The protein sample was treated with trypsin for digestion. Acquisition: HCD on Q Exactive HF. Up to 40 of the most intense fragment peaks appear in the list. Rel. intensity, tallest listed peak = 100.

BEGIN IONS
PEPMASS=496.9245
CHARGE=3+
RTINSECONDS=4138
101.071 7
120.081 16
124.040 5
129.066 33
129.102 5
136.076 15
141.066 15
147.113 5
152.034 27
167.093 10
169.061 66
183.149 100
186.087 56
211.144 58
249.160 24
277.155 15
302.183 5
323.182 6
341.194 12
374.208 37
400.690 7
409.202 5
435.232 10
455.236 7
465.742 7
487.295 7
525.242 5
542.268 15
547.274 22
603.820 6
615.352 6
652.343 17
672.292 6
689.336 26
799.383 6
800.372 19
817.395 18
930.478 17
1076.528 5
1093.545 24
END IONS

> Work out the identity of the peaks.
  147.113 y1+ +K
  341.194 y2+ +H(+57.02)
  455.236 y3+ +N
  542.268 y4+ +S
  689.336 y5+ +F
  817.395 y6+ +Q
  409.202 y6++
  930.478 y7+ +I
  465.742 y7++
  1093.545 y8+ +Y
  547.274 y8++
  603.820 y9++ +I
  652.343 y10++ +P
  435.232 y10+++
  186.087 b2+ +GQ
  129.102 y1-H2O+
  323.182 y2-H2O+
  525.242 y4-NH3+
  799.383 y6-H2O+
  800.372 y6-NH3+
  400.690 y6-NH3++
  169.061 b2-NH3+
  183.149 PI-CO internal
  211.144 PI internal
  249.160 IY-CO internal
  277.155 IY internal
  374.208 PIY internal
  615.352 PIYIQ internal
  101.071 imm. Q
  120.081 imm. F
  136.076 imm. Y

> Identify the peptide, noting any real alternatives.
GQPIYIQFSNH(+57.02)K (very likely)